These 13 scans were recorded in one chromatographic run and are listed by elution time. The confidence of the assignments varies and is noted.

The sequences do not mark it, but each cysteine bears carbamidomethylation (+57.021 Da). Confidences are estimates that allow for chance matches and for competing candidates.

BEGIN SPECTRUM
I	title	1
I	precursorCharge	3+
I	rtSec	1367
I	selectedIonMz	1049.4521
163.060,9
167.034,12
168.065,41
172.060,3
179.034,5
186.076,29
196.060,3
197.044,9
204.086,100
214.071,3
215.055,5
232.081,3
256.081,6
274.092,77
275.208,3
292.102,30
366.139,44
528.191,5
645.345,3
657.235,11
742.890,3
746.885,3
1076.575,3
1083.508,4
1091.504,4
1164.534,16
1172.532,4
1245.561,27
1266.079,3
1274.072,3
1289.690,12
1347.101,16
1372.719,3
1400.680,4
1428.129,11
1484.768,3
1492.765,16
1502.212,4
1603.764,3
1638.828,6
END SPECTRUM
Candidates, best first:
1. N(HexNAc3Hex5Fuc1NeuAc1)VTAQICIDKK	strong
Modified residues: an N-glycan of composition HexNAc3Hex5Fuc1NeuAc1 on N1
Elemental formula: C125H212N20O70S
Cleavages seen: 2 of 10
Interpreted peaks: 168.065 -> HexNAc-2H2O | 186.076 -> HexNAc-H2O | 204.086 -> HexNAc | 274.092 -> NeuAc-H2O | 275.208 -> y2 | 292.102 -> NeuAc | 366.139 -> HexHexNAc | 528.191 -> Hex2HexNAc | 645.345 -> y5-18 | 657.235 -> HexHexNAcNeuAc | 746.885 -> Y1^2+ | 1076.575 -> y9 | 1091.504 -> Y5^2+ | 1289.690 -> Y0 | 1492.765 -> Y1 | 1638.828 -> Y1+Fuc

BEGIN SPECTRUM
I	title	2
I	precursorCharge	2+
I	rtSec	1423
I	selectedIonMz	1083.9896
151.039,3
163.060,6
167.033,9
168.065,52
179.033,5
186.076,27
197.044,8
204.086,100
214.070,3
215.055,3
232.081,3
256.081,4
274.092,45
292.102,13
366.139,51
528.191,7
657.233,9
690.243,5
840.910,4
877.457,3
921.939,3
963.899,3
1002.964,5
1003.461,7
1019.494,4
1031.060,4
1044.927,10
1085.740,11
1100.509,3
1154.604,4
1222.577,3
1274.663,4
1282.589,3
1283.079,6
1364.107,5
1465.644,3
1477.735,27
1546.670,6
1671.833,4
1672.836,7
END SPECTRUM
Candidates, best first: unassigned

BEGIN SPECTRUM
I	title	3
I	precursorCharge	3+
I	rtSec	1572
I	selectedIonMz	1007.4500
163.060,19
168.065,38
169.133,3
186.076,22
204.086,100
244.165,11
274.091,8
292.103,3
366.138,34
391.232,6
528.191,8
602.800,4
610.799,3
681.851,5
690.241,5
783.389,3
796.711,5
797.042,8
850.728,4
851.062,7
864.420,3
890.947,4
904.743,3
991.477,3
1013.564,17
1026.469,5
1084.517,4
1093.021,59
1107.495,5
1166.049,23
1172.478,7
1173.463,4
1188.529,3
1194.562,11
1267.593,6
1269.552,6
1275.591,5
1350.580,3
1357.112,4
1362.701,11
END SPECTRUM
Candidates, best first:
1. SNHTQATNDPPEVTVFPK, glycosylated (about 1038 Da of glycan, composition uncertain)	strong
Interpreted peaks: 168.065 -> HexNAc-2H2O | 186.076 -> HexNAc-H2O | 204.086 -> HexNAc | 244.165 -> y2 | 366.138 -> HexHexNAc | 391.232 -> y3 | 528.191 -> Hex2HexNAc | 796.711 -> Y2^3+ | 797.042 -> Y2^3+ isotope | 850.728 -> Y3^3+ | 851.062 -> Y3^3+ isotope | 890.947 -> y16^2+ | 904.743 -> Y4^3+ | 991.477 -> Y0^2+ | 1013.564 -> y9 | 1093.021 -> Y1^2+ | 1166.049 -> Y1+Fuc^2+ | 1194.562 -> Y2^2+ | 1267.593 -> Y2+Fuc^2+ | 1275.591 -> Y3^2+

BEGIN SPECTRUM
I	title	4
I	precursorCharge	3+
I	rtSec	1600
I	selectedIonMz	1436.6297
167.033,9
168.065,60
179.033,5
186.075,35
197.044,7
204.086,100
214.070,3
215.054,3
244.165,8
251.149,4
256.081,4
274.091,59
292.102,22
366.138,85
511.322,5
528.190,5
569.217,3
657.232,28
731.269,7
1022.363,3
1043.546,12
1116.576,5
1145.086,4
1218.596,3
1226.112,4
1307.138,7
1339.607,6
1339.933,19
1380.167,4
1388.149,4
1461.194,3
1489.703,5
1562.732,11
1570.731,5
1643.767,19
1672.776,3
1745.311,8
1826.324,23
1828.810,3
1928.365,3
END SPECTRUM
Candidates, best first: not identified

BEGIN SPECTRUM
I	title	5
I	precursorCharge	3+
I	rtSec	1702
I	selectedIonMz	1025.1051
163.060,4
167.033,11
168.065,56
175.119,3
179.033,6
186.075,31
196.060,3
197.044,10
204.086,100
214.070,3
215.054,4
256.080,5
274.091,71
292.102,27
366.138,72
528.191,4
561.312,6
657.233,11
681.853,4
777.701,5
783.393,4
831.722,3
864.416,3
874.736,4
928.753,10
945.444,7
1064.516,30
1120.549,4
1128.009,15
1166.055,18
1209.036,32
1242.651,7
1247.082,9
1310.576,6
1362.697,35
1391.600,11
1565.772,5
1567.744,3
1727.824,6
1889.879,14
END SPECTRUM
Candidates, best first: unidentified

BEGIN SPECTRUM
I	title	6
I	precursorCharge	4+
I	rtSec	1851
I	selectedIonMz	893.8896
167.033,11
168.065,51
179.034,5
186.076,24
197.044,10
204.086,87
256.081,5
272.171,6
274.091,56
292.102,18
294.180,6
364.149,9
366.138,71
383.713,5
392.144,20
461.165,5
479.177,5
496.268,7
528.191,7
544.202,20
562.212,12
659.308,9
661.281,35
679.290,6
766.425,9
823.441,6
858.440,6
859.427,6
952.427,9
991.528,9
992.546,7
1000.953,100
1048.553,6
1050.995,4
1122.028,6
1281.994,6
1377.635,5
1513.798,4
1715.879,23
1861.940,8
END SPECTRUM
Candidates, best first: unidentified

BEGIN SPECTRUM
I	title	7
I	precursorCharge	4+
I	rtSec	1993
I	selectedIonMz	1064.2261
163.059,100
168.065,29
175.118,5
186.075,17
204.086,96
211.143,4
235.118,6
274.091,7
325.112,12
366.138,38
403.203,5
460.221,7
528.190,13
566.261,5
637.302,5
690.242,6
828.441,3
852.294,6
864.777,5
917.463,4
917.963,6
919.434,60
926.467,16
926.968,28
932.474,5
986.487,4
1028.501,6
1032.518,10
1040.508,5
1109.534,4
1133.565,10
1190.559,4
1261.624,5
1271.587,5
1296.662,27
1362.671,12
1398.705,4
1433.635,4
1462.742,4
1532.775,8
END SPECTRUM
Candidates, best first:
1. VNLTTNTIAVTQTLPNAAYNNR carrying about 1865 Da of N-glycan of unsettled composition	strong
Interpreted peaks: 168.065 -> HexNAc-2H2O | 175.118 -> y1 | 186.075 -> HexNAc-H2O | 204.086 -> HexNAc | 211.143 -> internal LP | 366.138 -> HexHexNAc | 403.203 -> y3 | 460.221 -> y8^2+ | 528.190 -> Hex2HexNAc | 566.261 -> y4 | 637.302 -> y5 | 864.777 -> Y1^3+ | 919.434 -> y8 | 932.474 -> Y2^3+ | 986.487 -> Y3^3+ | 1032.518 -> y9 | 1040.508 -> Y4^3+ | 1133.565 -> y10 | 1261.624 -> y11 | 1296.662 -> Y1^2+ | 1362.671 -> y12 | 1532.775 -> y14

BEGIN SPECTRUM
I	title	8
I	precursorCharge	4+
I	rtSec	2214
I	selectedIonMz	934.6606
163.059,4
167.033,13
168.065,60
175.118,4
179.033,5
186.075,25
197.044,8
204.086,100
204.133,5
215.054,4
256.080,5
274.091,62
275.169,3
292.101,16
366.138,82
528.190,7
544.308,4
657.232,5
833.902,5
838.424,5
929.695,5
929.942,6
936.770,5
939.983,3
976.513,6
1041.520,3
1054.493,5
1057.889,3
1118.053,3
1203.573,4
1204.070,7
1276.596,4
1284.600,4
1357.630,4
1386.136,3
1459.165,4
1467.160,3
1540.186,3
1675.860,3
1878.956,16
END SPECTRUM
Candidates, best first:
1. VLPVN(HexNAc4Hex5Fuc1NeuAc1)VTDYCQLVR	strong
Modified residues: an N-glycan of composition HexNAc4Hex5Fuc1NeuAc1 on N5
Elemental formula: C153H251N25O79S
Cleavages seen: 3 of 13
Interpreted peaks: 168.065 -> HexNAc-2H2O | 175.118 -> y1 | 186.075 -> HexNAc-H2O | 204.086 -> HexNAc | 274.091 -> NeuAc-H2O | 292.101 -> NeuAc | 366.138 -> HexHexNAc | 528.190 -> Hex2HexNAc | 657.232 -> HexHexNAcNeuAc | 838.424 -> y6 | 939.983 -> Y1^2+ | 1041.520 -> Y2^2+ | 1054.493 -> y8 | 1203.573 -> Y4^2+ | 1204.070 -> Y4^2+ isotope | 1284.600 -> Y5^2+ | 1675.860 -> Y0 | 1878.956 -> Y1

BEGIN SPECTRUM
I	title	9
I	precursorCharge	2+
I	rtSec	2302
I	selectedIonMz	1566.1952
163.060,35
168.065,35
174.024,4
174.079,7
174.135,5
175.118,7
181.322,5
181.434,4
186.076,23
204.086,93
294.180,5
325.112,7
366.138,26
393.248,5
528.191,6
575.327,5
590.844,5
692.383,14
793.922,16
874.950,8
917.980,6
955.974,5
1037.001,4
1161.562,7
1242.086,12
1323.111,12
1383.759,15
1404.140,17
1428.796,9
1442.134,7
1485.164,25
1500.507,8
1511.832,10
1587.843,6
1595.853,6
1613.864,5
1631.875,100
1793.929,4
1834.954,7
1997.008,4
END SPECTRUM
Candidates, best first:
1. FTPPVVN(HexNAc2Hex8)VTWLR	strong
Modified residues: an N-glycan of composition HexNAc2Hex8 on N7
Elemental formula: C133H211N19O66
Cleavages seen: 3 of 11
Interpreted peaks: 168.065 -> HexNAc-2H2O | 175.118 -> y1 | 186.076 -> HexNAc-H2O | 204.086 -> HexNAc | 294.180 -> internal PPV | 366.138 -> HexHexNAc | 393.248 -> internal PPVV | 528.191 -> Hex2HexNAc | 575.327 -> y4 | 590.844 -> y10^2+ | 917.980 -> Y2^2+ | 1428.796 -> Y0 | 1631.875 -> Y1 | 1834.954 -> Y2 | 1997.008 -> Y3

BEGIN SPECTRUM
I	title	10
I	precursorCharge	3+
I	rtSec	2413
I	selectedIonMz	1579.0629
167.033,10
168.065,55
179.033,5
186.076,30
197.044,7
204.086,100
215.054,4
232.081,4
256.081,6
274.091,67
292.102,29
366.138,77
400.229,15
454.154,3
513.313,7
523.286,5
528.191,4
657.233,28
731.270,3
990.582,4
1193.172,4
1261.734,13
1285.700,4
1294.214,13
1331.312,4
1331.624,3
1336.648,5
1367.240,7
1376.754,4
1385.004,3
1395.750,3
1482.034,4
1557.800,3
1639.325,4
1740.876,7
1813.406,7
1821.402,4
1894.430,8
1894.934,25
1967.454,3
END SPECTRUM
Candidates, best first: not identified

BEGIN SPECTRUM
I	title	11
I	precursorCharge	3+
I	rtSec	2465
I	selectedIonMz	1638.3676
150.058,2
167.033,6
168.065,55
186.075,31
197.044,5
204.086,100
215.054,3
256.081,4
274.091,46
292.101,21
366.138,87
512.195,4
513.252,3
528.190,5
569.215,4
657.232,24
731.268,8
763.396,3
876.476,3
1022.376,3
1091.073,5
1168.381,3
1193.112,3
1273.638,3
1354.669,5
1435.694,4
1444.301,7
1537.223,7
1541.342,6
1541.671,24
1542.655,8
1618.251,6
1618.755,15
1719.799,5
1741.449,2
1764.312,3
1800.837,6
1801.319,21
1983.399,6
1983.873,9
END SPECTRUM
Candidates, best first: no reliable match

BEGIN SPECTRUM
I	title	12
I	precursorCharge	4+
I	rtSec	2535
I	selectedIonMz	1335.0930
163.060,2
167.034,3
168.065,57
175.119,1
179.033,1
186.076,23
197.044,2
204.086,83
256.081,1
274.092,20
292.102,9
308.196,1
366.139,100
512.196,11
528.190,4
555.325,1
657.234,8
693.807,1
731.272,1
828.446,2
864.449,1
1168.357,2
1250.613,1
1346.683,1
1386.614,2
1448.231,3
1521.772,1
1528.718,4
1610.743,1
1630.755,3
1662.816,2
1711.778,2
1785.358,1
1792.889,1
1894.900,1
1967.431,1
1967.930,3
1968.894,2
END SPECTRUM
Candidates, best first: unknown

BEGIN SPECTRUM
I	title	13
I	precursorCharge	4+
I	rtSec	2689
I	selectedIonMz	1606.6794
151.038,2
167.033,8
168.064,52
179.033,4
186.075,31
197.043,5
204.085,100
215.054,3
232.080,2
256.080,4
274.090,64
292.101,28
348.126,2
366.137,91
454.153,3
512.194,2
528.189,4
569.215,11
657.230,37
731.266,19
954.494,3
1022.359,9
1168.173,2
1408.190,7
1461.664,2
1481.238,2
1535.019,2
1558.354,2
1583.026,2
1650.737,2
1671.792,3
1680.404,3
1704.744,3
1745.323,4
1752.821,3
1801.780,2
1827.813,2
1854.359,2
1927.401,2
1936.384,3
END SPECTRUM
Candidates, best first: no confident match

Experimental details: Protease: trypsin. The fragmentation method was HCD.